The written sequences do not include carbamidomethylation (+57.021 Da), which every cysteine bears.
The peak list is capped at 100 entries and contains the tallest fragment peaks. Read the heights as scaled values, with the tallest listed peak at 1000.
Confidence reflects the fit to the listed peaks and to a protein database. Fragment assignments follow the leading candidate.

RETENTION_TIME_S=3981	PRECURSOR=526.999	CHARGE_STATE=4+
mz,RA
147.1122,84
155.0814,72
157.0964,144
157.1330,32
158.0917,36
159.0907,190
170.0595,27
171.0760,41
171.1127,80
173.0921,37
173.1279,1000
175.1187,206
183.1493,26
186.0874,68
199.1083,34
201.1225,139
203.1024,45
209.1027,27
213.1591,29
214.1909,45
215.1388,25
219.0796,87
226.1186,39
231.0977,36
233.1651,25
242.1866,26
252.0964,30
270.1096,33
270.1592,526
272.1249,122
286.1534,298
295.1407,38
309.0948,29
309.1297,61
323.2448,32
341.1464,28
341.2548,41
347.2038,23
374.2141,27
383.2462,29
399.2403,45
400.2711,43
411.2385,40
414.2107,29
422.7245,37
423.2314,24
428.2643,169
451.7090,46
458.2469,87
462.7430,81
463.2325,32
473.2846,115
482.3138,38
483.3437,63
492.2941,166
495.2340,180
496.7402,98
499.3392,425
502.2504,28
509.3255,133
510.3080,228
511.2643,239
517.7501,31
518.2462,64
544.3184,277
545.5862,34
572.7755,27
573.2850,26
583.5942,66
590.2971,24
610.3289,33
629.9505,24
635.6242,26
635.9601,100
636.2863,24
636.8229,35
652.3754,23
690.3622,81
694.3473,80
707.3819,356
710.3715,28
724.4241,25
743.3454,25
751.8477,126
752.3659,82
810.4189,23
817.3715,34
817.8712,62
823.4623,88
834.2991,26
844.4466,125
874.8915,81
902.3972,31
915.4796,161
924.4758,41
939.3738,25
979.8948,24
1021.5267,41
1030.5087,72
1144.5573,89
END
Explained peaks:
175.1187: y1 +R
374.2141: y3 +QA
473.2846: y4 +V
544.3184: y5 +A
707.3819: y6 +Y
844.4466: y7 +H
422.7245: y7(2+)
915.4796: y8 +A
458.2469: y8(2+)
1030.5087: y9 +N(+0.98)
1144.5573: y10 +N
572.7755: y10(2+)
636.8229: y11(2+) +K
694.3473: y12(2+) +D
463.2325: y12(3+)
751.8477: y13(2+) +D
817.3715: y14(2+) +M
874.8915: y15(2+) +D
583.5942: y15(3+)
635.6242: y17(3+) +GV
201.1225: b2 +SL
158.0917: y1-NH3
690.3622: y6-NH3
414.2107: y7-NH3(2+)
743.3454: y13-NH3(2+)
173.1279: a2
272.1249: internal GVD
817.8712: y14(2+) iso1
Matches:
1) SLGVDMDDKNN(+0.98)AHYAVQAR, probability 90%
2) SLGVDMDDKN(+0.98)NAHYAVQAR, probability 5%
Modifications: deamidation on N11
Elemental formula: C87H137N27O32S
Theoretical neutral mass: 2103.9644 Da
Intensity explained: 40%
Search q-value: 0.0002
Neutral mass: 2103.967 Da
Order taken from the database: S1-L2, G3-V4, Q17-A18

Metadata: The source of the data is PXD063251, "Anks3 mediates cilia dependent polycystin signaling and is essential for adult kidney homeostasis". Sample species: Mus musculus. Sample conditions: strain: Pkd1 flox/flox; Pax8rtTA; TetOCre; material: primary kidney cell culture; extract: anti-Anks3 immunoprecipitate, 75 kDa gel band. Proteins were digested with trypsin. The instrument in this experiment was Q Exactive Plus.